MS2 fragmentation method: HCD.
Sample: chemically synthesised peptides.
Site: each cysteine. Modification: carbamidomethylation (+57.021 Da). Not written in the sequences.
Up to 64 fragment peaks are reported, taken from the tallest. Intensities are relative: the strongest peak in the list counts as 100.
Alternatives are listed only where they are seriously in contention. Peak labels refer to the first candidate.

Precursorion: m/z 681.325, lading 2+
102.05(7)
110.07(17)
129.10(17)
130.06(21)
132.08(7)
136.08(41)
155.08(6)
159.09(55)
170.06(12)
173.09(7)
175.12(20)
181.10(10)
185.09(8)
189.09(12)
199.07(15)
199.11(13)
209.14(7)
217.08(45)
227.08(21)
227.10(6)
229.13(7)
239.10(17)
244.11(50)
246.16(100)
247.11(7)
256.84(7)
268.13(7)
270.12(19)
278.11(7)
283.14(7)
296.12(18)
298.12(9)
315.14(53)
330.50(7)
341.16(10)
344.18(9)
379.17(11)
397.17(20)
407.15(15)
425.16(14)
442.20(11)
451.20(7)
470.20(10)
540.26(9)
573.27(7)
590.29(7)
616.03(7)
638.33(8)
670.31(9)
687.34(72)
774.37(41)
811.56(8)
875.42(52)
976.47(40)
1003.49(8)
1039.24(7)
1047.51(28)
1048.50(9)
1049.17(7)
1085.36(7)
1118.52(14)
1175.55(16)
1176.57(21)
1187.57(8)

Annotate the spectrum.
155.08: AT-H2O internal, 159.09: immonium W, 173.09: AT internal, 175.12: y1, 185.09: SP internal, 189.09: TS internal, 229.13: y2-NH3, 244.11: b2, 246.16: y2, 315.14: b3, 344.18: y7^2, 573.27: y6-NH3, 590.29: y6, 670.31: y7-NH3, 687.34: y7, 774.37: y8, 875.42: y9, 976.47: y10, 1047.51: y11, 1118.52: y12, 1175.55: y13, 1176.57: y13 isotope

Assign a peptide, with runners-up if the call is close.
1. WGAATTSPAASDAR	0.99

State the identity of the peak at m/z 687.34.
m/z 687.34, ion y7, the last 7 residues (PAASDAR), charge 1+.

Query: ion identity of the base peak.
m/z 246.16 = y2; the last 2 residues (AR), charge 1+.